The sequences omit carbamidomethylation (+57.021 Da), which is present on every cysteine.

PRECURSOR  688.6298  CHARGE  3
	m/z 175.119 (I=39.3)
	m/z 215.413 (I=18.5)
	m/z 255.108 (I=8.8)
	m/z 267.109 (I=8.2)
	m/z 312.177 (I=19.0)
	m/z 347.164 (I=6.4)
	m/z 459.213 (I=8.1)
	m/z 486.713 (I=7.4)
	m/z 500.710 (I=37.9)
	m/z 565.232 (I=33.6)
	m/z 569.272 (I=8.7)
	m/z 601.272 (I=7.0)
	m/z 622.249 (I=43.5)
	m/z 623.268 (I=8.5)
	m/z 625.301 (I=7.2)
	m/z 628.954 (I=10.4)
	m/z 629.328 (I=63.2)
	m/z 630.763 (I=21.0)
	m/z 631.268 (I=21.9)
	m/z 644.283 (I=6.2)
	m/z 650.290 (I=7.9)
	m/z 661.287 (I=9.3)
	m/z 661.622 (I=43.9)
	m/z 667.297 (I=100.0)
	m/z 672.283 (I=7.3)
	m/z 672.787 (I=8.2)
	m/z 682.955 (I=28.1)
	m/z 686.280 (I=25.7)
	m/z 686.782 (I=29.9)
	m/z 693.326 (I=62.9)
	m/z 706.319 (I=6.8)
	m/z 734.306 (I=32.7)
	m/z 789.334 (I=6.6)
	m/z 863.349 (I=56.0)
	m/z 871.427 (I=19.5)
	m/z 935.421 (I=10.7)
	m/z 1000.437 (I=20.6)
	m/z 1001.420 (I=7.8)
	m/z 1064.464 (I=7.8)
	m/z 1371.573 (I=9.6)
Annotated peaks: y1 175.119, y2 312.177, y3 459.213, y5 693.326, y5++ 347.164, y7 935.421, y8 1064.464, y9++ 601.272, y15+++ 650.290, b6 734.306, b7 863.349, b8++ 500.710, b9++ 565.232, b10++ 622.249, b11 1371.573, b11++ 686.280, y5-CH4SO 629.328, y7-CH4SO 871.427, b2-NH3 255.108, p-CH4SO+++ 667.297, p-NH3+++ 682.955, internal-EH 267.109, b11++ isotope 686.782
ID: DRDAFEEHENQPHM[Oxidation]HR
Certainty: 99%
Mass error: +0.6 ppm
Matched intensity: 75%
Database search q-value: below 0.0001
Protein match: ABM domain-containing protein (FRAAL1510, Q0RQK8)
Position in protein: 59-74
Species: Frankia alni

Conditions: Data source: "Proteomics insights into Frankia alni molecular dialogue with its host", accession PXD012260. Sample species: Frankia alni ACN14a. Recorded for this sample: strain: ACN14a. For digestion, trypsin was used. Instrument for these spectra: Q Exactive.